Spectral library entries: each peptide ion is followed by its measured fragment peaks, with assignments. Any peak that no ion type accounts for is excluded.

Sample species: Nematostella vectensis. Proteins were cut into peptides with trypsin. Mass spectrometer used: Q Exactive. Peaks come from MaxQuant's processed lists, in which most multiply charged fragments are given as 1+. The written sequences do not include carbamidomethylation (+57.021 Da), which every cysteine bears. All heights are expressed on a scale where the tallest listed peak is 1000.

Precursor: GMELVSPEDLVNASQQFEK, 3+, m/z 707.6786
[147.113,206] y1;[161.074,215] a2;[189.069,322] b2;[285.156,1000] internal-VNA;[318.112,485] b3;[342.130,205] internal-PED;[423.224,100] y3;[429.163,186] internal-SPED
[431.197,147] b4;[455.213,134] internal-PEDL;[752.868,160] y13^2;[766.374,331] y6;[837.407,201] y7;[951.450,862] y8
Confidence: 99%

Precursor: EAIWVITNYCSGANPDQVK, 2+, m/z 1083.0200
[159.092,298] imm W;[173.092,42] a2;[201.087,255] b2;[246.182,56] y2;[258.160,157] internal-WV-CO;[286.154,174] internal-WV;[296.160,47] b3-H2O;[314.171,380] b3
[341.146,120] internal-PDQ;[357.214,45] y3-NH3;[371.208,78] internal-AIW;[374.242,78] y3;[399.241,110] internal-IWV;[440.212,65] internal-PDQV;[470.277,94] internal-AIWV;[472.256,107] a4
[482.238,232] b4-H2O;[500.249,347] b4;[571.324,134] a5;[581.308,119] b5-H2O;[586.319,810] y5;[599.319,506] b5;[700.362,318] y6;[712.402,97] b6
[771.396,54] y7;[828.419,204] y8;[915.453,291] y9;[1075.480,461] y10;[1090.559,65] b9;[1238.545,368] y11;[1352.589,482] y12;[1453.637,1000] y13
[1549.696,123] y14-NH3;[1566.721,831] y14;[1665.797,127] y15;[1851.877,66] y16
Confidence: 99%

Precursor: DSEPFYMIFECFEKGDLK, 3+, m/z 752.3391
[175.072,280] a2;[185.056,321] b2-H2O;[203.066,167] b2;[260.197,439] y2;[314.097,336] b3-H2O;[408.193,693] internal-PFY;[432.244,104] y4;[539.233,323] internal-PFYM
[560.339,138] y5;[636.801,137] y10^2;[652.315,164] internal-PFYMI;[689.382,92] y6;[799.384,130] internal-PFYMIF;[996.475,327] y8;[1125.523,222] y9;[1272.594,646] y10
[1385.672,556] y11;[1516.715,439] y12;[1679.770,534] y13;[1923.896,1000] y15
Confidence: 99%

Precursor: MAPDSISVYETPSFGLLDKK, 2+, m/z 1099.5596
[275.207,46] y2;[282.108,33] internal-PDS-H2O;[300.117,57] internal-PDS;[390.235,14] y3;[413.205,14] internal-PDSI;[502.194,12] b5;[503.317,13] y4;[587.281,19] a6
[597.266,84] b6-H2O;[615.280,16] b6;[783.370,17] b8-H2O;[892.467,17] y16^2;[1004.571,192] y9;[1034.030,13] y19^2;[1090.542,83] p-H2O^2;[1105.626,87] y10
[1194.545,46] b11;[1234.663,114] y11;[1397.727,355] y12;[1496.798,90] y13;[1583.837,256] y14;[1881.965,74] y17-NH3;[1979.019,43] y18-NH3;[1996.025,468] y18
[2198.096,1000] p
Confidence: 99%